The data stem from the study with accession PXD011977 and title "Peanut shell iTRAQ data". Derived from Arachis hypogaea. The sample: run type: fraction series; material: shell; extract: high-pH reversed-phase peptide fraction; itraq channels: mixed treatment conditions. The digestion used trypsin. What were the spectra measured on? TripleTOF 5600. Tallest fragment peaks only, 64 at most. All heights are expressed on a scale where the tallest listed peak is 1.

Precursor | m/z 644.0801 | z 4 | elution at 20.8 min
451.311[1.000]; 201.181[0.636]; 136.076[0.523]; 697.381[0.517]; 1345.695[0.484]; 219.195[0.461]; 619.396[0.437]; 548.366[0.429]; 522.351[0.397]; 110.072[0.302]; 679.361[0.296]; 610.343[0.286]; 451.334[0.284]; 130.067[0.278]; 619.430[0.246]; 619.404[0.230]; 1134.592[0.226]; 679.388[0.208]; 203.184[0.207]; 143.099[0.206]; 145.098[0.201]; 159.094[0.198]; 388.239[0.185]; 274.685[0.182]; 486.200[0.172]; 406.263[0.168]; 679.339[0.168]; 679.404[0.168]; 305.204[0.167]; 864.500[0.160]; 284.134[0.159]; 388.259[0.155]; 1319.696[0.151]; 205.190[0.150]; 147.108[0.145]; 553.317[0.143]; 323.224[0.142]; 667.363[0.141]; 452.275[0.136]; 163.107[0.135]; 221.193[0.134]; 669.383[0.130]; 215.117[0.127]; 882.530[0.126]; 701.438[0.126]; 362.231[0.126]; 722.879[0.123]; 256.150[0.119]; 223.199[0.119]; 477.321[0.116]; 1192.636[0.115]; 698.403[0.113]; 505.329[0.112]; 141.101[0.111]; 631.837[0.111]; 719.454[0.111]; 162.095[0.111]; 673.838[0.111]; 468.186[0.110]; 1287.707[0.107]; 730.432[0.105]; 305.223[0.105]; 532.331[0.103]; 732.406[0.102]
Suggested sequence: [+304.2054]-SILTYHDGATVYVDGEPK[+304.2054] (prob. 0.90)
Modified residues: an iTRAQ 8-plex tag on the N-terminus and an iTRAQ 8-plex tag on K18
Formula: C102[13C]14H181N27[15N]2O36
Mass error: -28.0 ppm
Share of listed intensity explained: 31%
Backbone bonds with an ion: 7 of 17
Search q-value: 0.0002
Source protein: Uncharacterized protein (Ahy_B09g099268, A0A444XTH0)
Position in protein: 134-151
Residues the ladder does not order: S1-I2, L3-T4, H6-D7, G8-A9, T10-E16
Peak labels:
451.311[1.000] y1; 201.181[0.636] ?; 136.076[0.523] imm. Y; 697.381[0.517] ?; 1345.695[0.484] b10-H2O; 219.195[0.461] ?; 619.396[0.437] ?; 548.366[0.429] y2; 522.351[0.397] ?; 110.072[0.302] imm. H; 679.361[0.296] ?; 610.343[0.286] ?; 451.334[0.284] ?; 130.067[0.278] ?; 619.430[0.246] ?; 619.404[0.230] ?; 1134.592[0.226] b7; 679.388[0.208] ?; 203.184[0.207] ?; 143.099[0.206] ?; 145.098[0.201] ?; 159.094[0.198] ?; 388.239[0.185] ?; 274.685[0.182] y2++; 486.200[0.172] ?; 406.263[0.168] ?; 679.339[0.168] ?; 679.404[0.168] ?; 305.204[0.167] ?; 864.500[0.160] b5-H2O; 284.134[0.159] ?; 388.259[0.155] ?; 1319.696[0.151] ?; 205.190[0.150] ?; 147.108[0.145] ?; 553.317[0.143] ?; 323.224[0.142] ?; 667.363[0.141] ?; 452.275[0.136] ?; 163.107[0.135] ?; 221.193[0.134] ?; 669.383[0.130] ?; 215.117[0.127] ?; 882.530[0.126] b5; 701.438[0.126] b4-H2O; 362.231[0.126] ?; 722.879[0.123] b11-H2O++; 256.150[0.119] ?; 223.199[0.119] ?; 477.321[0.116] a2; 1192.636[0.115] y8-H2O; 698.403[0.113] ?; 505.329[0.112] b2; 141.101[0.111] ?; 631.837[0.111] b9++; 719.454[0.111] b4; 162.095[0.111] ?; 673.838[0.111] ?; 468.186[0.110] ?; 1287.707[0.107] ?; 730.432[0.105] ?; 305.223[0.105] ?; 532.331[0.103] ?; 732.406[0.102] ?